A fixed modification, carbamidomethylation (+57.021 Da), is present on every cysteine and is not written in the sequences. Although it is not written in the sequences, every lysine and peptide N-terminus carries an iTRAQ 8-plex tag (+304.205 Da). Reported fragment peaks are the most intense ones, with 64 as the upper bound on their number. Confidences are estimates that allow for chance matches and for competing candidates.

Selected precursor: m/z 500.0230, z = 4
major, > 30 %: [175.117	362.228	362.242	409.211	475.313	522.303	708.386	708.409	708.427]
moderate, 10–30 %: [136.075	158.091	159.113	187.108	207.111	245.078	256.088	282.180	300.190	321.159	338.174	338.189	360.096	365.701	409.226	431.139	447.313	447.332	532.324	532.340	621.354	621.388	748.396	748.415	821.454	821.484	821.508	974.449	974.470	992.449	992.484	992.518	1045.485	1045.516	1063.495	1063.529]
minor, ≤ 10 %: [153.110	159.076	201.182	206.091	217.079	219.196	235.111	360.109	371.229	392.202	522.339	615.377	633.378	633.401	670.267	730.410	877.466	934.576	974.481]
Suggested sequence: GLGTDEDAIISVLAYR 0.99
Formula: C81[13C]7H145N22[15N]O29
Monoisotopic mass: 1996.0784 Da
Precursor error: -7.7 ppm
Matched intensity: 58%
Bond coverage: 14 of 15
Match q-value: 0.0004
From protein: Annexin (ANXA5, A0ABI7ZFW7)
Location: 50-65
Species: Felis catus
Fragment annotation:
immonium Y	136.075
y1-NH3	158.091
internal-GT	159.076
internal-SV-CO	159.113
y1	175.117
internal-SV	187.108
internal-DE	245.078
internal-ISV-H2O	282.180
internal-ISV	300.190
y2-NH3	321.159
y2	338.189
b1	362.228
internal-SVLA	371.229
y3	409.226
internal-DEDA	431.139
a2	447.332
b2	475.313
y4	522.303
b3	532.340
b4-H2O	615.377
b4	633.378
y6	708.409
b5-H2O	730.410
b5	748.415
y7	821.484
b6	877.466
y8	934.576
b7-H2O	974.470
b7	992.484
b8-H2O	1045.516
b8	1063.529

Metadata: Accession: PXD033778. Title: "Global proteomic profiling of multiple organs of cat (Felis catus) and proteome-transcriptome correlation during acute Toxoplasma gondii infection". Species of origin: Felis catus. Sample details: time: 7 days post-infection. The protease here was trypsin. The data come from TripleTOF 5600.